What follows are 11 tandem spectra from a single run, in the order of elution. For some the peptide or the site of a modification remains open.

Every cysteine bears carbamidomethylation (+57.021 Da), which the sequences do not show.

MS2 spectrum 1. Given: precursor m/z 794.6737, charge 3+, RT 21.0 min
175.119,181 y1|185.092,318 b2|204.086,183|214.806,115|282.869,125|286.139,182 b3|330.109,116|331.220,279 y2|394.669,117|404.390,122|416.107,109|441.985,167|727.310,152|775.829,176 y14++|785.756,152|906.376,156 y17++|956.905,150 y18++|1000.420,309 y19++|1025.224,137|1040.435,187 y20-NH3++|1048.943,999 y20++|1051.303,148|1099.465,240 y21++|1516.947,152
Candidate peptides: {"SPTPSTSSSPCVSESGSGEDDRR": 0.90}
Monoisotopic mass: 2381.0037 Da
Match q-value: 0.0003
Taxon: Sparus aurata
Observed mass: 2380.999 Da

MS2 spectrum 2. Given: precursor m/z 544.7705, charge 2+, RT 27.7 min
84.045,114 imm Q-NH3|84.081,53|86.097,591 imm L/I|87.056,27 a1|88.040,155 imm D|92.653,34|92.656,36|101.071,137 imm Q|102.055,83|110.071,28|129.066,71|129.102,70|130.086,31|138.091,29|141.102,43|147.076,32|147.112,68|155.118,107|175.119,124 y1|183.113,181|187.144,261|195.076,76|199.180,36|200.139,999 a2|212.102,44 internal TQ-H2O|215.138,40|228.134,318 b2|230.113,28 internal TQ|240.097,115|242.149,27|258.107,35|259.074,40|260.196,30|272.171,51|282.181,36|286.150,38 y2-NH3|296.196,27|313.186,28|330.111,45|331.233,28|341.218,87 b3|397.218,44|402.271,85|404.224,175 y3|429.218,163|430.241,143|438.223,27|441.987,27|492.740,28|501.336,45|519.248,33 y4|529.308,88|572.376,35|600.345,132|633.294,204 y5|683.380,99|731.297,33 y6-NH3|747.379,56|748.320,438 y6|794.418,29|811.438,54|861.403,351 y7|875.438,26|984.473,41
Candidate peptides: {"NLIDNDTQR": 0.99}
Monoisotopic mass: 1087.5258 Da
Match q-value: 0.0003
Taxon: Sparus aurata
Observed mass: 1087.526 Da
Probably mixed in: TLQM[+15.9949]AVSAPR (2+, m/z 545.29): b2 215.138, y2 272.171, y4 430.241, y5 529.308, y6 600.345, y7 747.379, y8 875.438

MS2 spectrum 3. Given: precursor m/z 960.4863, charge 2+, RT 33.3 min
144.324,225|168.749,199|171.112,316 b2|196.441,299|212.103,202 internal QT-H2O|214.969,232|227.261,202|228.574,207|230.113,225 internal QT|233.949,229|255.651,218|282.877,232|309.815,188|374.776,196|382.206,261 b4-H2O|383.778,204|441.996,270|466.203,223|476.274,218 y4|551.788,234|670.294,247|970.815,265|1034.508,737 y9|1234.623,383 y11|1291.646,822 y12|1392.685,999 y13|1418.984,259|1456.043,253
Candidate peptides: {"GLQTQTGSISQTNQETVK": 0.90}
Monoisotopic mass: 1918.9596 Da
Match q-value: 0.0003
Observed mass: 1918.958 Da

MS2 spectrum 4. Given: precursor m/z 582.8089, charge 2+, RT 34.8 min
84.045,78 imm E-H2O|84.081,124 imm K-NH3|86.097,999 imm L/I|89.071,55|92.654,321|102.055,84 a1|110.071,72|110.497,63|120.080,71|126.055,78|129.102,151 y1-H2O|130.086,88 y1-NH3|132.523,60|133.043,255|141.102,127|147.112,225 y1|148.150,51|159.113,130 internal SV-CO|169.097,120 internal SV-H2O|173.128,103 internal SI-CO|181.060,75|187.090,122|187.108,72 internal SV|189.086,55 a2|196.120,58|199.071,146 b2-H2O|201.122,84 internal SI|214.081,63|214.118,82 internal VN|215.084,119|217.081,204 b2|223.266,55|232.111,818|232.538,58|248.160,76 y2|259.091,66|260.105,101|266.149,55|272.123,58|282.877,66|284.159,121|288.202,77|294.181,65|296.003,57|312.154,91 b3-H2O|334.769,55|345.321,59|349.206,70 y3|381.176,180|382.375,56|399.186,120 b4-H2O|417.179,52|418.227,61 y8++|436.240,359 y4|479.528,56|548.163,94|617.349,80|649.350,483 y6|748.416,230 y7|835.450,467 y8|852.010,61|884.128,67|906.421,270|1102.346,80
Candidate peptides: {"ESISVNVSTTK": 0.99}
Monoisotopic mass: 1163.6034 Da
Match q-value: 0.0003
Taxon: Sparus aurata
Observed mass: 1163.603 Da

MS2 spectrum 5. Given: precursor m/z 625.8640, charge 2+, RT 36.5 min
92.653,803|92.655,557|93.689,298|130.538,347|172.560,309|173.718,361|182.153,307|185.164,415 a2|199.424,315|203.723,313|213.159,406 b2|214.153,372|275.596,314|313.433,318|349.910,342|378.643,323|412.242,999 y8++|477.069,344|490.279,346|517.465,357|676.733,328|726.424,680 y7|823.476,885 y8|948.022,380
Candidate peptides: {"VLTNPPQGAVVR": 0.90}
Monoisotopic mass: 1249.7143 Da
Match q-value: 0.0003
Taxon: Sparus aurata
Observed mass: 1249.713 Da

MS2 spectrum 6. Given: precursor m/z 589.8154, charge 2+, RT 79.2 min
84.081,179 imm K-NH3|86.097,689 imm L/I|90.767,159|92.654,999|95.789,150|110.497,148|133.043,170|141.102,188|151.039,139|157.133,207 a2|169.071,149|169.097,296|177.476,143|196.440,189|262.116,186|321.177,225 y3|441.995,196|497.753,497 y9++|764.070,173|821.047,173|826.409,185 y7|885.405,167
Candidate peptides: {"IAPAFNMLSSK": 0.90}
Monoisotopic mass: 1177.6165 Da
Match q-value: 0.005
Taxon: Sparus aurata
Observed mass: 1177.616 Da

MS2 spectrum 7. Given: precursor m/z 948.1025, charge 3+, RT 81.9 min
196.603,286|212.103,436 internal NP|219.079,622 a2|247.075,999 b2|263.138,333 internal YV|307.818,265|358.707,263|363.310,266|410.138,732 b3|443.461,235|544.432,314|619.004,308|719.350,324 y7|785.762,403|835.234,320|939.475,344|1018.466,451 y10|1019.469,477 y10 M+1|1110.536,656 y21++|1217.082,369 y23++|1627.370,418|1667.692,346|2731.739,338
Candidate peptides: {"DMYVNPNLQANLGQEHPSDSEGGELK": 0.60}
Observed mass: 2841.286 Da

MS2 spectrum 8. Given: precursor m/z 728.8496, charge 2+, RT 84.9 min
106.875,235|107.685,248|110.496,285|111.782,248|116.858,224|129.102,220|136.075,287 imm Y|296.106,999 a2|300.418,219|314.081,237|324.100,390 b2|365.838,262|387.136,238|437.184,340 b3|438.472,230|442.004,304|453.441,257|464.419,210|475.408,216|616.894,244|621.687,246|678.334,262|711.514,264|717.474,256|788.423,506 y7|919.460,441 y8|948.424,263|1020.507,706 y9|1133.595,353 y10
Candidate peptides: {"CYLTMTQALEAR": 0.90}
Monoisotopic mass: 1455.6850 Da
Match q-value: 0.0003
Taxon: Sparus aurata
Observed mass: 1455.685 Da

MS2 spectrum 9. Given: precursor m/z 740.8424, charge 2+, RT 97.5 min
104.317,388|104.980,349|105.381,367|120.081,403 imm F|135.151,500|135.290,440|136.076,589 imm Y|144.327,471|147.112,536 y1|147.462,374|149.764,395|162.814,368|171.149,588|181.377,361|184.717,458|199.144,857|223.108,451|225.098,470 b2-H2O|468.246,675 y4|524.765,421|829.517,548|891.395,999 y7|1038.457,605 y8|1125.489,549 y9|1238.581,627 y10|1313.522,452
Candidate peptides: {"QNLSFYEMSSFK": 0.99}
Monoisotopic mass: 1479.6704 Da
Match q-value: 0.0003
Taxon: Sparus aurata
Observed mass: 1479.670 Da

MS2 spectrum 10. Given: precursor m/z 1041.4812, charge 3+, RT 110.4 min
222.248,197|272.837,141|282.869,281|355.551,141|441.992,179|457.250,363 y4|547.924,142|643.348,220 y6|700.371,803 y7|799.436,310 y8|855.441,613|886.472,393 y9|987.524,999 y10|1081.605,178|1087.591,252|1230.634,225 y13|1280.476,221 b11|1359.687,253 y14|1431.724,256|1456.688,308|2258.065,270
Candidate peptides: {"AKGDEEEEDYNLADIAEGSVTSVGSVNPAR": 0.90}
Monoisotopic mass: 3121.4324 Da
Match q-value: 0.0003
Taxon: Sparus aurata
Observed mass: 3121.422 Da

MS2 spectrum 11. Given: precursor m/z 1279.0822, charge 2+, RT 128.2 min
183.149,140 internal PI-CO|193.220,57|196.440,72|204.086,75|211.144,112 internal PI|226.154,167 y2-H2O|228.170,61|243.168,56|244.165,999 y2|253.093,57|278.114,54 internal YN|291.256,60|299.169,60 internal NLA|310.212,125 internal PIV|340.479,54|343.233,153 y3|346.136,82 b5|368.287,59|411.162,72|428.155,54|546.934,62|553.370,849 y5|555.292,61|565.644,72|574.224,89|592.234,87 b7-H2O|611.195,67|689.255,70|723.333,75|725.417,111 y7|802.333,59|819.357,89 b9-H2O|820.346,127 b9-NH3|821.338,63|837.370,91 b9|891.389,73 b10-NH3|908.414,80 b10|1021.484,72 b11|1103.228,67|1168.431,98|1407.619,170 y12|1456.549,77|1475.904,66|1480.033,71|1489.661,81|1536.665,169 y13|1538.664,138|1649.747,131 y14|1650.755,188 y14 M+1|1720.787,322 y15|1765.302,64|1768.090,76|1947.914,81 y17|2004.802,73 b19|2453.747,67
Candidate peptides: {"GGSGSTYNLALEEDCMFGDPIVPK": 0.90}
Monoisotopic mass: 2556.1512 Da
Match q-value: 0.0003
Taxon: Sparus aurata
Observed mass: 2556.150 Da

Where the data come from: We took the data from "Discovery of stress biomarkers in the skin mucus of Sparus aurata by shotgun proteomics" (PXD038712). organism=Sparus aurata. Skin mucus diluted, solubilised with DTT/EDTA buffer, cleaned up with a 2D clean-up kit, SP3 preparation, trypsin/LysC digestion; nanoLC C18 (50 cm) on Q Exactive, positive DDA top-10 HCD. The sample: material: skin mucus; treatment: hypoxia. The proteins underwent trypsin digestion. The mass spectrometer was Q Exactive.